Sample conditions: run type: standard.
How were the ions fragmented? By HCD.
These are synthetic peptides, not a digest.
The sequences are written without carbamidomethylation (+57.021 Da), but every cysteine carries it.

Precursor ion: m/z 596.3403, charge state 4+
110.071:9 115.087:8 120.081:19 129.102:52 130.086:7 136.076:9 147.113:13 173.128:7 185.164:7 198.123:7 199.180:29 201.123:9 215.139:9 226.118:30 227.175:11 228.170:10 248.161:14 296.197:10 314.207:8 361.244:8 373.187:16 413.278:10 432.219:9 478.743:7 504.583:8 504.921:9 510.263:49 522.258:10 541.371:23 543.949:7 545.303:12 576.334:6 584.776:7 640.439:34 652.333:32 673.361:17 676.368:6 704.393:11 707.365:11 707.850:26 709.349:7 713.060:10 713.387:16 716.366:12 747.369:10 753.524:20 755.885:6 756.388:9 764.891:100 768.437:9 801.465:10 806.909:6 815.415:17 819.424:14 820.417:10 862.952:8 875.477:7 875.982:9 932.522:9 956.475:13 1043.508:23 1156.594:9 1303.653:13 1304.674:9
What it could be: {"VKLSIVLTPQFLSHDQSQLTK": "very high, 99%"}
Elemental formula: C108H180N28O32
Calculated monoisotopic mass: 2381.3318 Da
Share of listed intensity explained: 75%
Measured neutral mass: 2381.332 Da
Labelled peaks:
110.071,immonium H
120.081,immonium F
129.102,y1-H2O+
130.086,y1-NH3+
147.113,y1+
173.128,LS-CO internal
198.123,PQ-CO internal
201.123,LS internal
215.139,LT internal
226.118,PQ internal
228.170,b2+
248.161,y2+
296.197,LSI-H2O internal
314.207,LSI internal
361.244,y3+
373.187,PQF internal
413.278,LSIV internal
478.743,y8++
510.263,y13+++
522.258,y9++
541.371,b5+
543.949,y14+++
576.334,y5+
640.439,b6+
652.333,y11++
704.393,y6+
707.365,y12-H2O++
707.850,y12-NH3++
716.366,y12++
753.524,b7+
755.885,y13-H2O++
756.388,y13-H2O++ M+1
764.891,y13++
806.909,y14-NH3++
815.415,y14++
819.424,y7+
862.952,y15-H2O++
956.475,y8+
1043.508,y9+
1156.594,y10+
1303.653,y11+